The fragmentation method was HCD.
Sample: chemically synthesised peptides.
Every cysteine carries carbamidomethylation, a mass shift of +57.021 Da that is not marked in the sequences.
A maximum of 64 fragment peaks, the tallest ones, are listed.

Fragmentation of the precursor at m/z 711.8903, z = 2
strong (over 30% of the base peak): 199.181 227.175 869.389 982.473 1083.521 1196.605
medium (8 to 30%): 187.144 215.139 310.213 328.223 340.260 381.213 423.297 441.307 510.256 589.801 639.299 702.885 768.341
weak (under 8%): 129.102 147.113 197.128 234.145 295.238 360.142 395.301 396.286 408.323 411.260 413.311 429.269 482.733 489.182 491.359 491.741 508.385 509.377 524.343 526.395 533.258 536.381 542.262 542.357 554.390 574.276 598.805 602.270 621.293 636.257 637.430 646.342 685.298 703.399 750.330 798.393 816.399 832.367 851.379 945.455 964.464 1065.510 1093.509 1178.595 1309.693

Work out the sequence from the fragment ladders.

The precursor's neutral mass is 1421.766 Da, given m/z 711.8903 and charge 2+.

For the y series, read from the C-terminus and start from water plus a proton (19.018):
y1 147.113: +128.095 = K
y2 234.145: +87.032 = S
y3 381.213: +147.068 = F
y4 510.256: +129.043 = E
y5 639.299: +129.043 = E
y6 768.341: +129.042 = E
y7 869.389: +101.048 = T
y8 982.473: +113.084 = L/I
y9 1083.521: +101.048 = T
y10 1196.605: +113.084 = L/I
y11 1309.693: +113.088 = L/I
What is left from the last y ion to MH+: 113.08 = L/I

b fragments, read from the N-terminus, starting with one proton (1.007):
b2 227.175: +226.168 = perhaps L/I + L/I
b3 340.260: +113.085 = L/I
b4 441.307: +101.047 = T
b5 554.390: +113.083 = L/I

So the match is LLLTLTEEEFSK, and its mass works out to 1421.765 Da. The mass differences alone cannot distinguish L from I.

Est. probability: 99%
Ions assigned:
y1-18: 129.10
y1: 147.11
LT-28 internal: 187.14
LT-18 internal: 197.13
a2: 199.18
LT internal: 215.14
b2: 227.18
y2: 234.15
LLT-18 internal: 310.21
LLT internal: 328.22
b3: 340.26
TEE internal: 360.14
y3: 381.21
a4: 413.31
b4-18: 423.30
LTLT internal: 429.27
b4: 441.31
y8-18(2+): 482.73
TEEE internal: 489.18
y8(2+): 491.74
y4: 510.26
a5: 526.40
y9-18(2+): 533.26
b5-18: 536.38
y9(2+): 542.26
b5: 554.39
y10-18(2+): 589.80
y10(2+): 598.81
y5-18: 621.29
b6-18: 637.43
y5: 639.30
y11-18(2+): 646.34
parent-18(2+): 702.89
y6-18: 750.33
y6: 768.34
y7-18: 851.38
y7: 869.39
y8-18: 964.46
y8: 982.47
y9-18: 1065.51
y9: 1083.52
y10-18: 1178.60
y10: 1196.61
y11: 1309.69